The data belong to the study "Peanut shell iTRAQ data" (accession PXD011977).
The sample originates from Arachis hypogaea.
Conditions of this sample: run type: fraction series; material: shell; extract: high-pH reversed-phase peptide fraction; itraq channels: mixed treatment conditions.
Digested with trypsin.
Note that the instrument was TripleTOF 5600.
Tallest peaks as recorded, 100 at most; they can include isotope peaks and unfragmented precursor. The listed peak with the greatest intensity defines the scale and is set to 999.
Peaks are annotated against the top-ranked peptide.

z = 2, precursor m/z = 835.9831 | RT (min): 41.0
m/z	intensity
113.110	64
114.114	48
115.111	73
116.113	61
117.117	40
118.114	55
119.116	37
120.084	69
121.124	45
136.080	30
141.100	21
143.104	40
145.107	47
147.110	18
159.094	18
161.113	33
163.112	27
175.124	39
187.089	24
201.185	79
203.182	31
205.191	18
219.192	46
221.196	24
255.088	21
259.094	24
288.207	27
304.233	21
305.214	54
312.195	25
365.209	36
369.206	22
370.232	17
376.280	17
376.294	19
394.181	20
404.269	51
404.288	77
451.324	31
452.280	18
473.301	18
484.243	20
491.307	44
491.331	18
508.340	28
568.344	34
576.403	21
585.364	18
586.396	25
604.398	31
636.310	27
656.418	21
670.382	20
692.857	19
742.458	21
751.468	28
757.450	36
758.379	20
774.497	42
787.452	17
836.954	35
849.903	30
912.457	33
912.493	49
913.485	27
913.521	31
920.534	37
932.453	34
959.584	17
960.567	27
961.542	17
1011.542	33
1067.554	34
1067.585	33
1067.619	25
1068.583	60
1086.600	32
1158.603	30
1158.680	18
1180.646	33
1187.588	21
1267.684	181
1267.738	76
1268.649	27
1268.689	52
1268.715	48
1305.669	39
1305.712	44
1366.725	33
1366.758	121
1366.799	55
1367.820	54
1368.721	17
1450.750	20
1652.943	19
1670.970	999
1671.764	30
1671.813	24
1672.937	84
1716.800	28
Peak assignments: {"585.364": "y5", "656.418": "y6 +A", "757.450": "y7 +T", "920.534": "y8 +Y", "1067.585": "y9 +F", "1180.646": "y10 +I", "1267.684": "y11 +S", "404.288": "b1 +[+304.2054]-V", "491.307": "b2 +S", "604.398": "b3 +I", "751.468": "b4 +F", "1086.600": "b7 +YTA", "568.344": "y5-NH3", "370.232": "y7-H2O^2+", "473.301": "b2-H2O", "586.396": "b3-H2O", "1068.583": "b7-H2O", "376.280": "a1", "576.403": "a3", "1670.970": "parent", "305.214": "whole tag", "113.110": "reporter", "114.114": "reporter", "115.111": "reporter", "116.113": "reporter", "117.117": "reporter", "118.114": "reporter", "119.116": "reporter", "1268.689": "y11 13C"}
Peptide matches:
#1 [+304.2054]-VSIFYTAPTLVR - 99%
Elemental formula: C72[13C]7H127N18[15N]O20 | Precursor neutral mass: 1669.952 Da